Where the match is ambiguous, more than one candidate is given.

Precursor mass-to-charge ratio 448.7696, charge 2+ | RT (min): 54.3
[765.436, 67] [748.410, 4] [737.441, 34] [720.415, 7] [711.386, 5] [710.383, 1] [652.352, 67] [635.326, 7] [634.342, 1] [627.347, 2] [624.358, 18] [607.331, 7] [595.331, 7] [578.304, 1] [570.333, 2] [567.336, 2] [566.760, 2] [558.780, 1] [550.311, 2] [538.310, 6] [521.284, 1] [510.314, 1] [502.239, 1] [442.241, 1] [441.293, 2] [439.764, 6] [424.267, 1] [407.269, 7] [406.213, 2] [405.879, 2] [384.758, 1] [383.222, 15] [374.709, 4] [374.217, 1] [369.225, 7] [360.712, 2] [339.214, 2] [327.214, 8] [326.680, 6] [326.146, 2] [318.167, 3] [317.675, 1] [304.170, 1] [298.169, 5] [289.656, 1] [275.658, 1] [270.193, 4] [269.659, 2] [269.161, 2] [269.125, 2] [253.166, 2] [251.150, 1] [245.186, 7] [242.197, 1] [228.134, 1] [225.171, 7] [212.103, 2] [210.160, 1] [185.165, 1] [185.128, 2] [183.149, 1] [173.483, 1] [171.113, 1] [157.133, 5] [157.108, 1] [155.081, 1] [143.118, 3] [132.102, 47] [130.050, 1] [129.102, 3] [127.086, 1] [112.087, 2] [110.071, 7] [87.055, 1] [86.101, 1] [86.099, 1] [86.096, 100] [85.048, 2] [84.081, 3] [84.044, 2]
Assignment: RLGPNGGLL, secure, 99%
Modified residues: none; Chemical formula: C39H69N13O11; Calculated mass: 895.5240 Da; Precursor mass error: +0.8 ppm; Matched intensity: 82%; Bond coverage: 7 of 8; Observed mass: 895.525 Da; Order not fixed by the main ion series: R1-L2
Annotation: 132.102 = y1, 245.186 = y2, 627.347 = y7, 270.193 = b2, 327.214 = b3, 424.267 = b4, 538.310 = b5, 269.659 = b5^2+, 595.331 = b6, 298.169 = b6^2+, 652.352 = b7, 326.680 = b7^2+, 765.436 = b8, 383.222 = b8^2+, 253.166 = b2-NH3, 521.284 = b5-NH3, 578.304 = b6-NH3, 289.656 = b6-NH3^2+, 634.342 = b7-H2O, 635.326 = b7-NH3, 317.675 = b7-H2O^2+, 318.167 = b7-NH3^2+, 748.410 = b8-NH3, 374.217 = b8-H2O^2+, 374.709 = b8-NH3^2+, 242.197 = a2, 510.314 = a5, 567.336 = a6, 624.358 = a7, 737.441 = a8, 439.764 = parent-H2O^2+, 127.086 = int GP-CO, 143.118 = int LG-CO, 155.081 = int GP, 171.113 = int LG, 212.103 = int PN, 228.134 = int GGL, 269.125 = int GPN, 326.146 = int GPNG, 86.096 = Imm-L/I, 87.055 = Imm-N, 112.087 = Imm-R-NH3

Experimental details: Sample organism: Homo sapiens. Sample conditions: run type: fraction series; strain: SK-N-MC expressing HLA-A*02:01; material: cells; health: Ewing sarcoma; treatment: interferon gamma; dose: 100 IU/mL; time: 24 h; extract: HLA class I peptides (bb7.2 immunoprecipitation); fraction: 10. No protease step here; the peptides were measured undigested. Acquisition details: instrument Orbitrap Fusion, fragmentation HCD.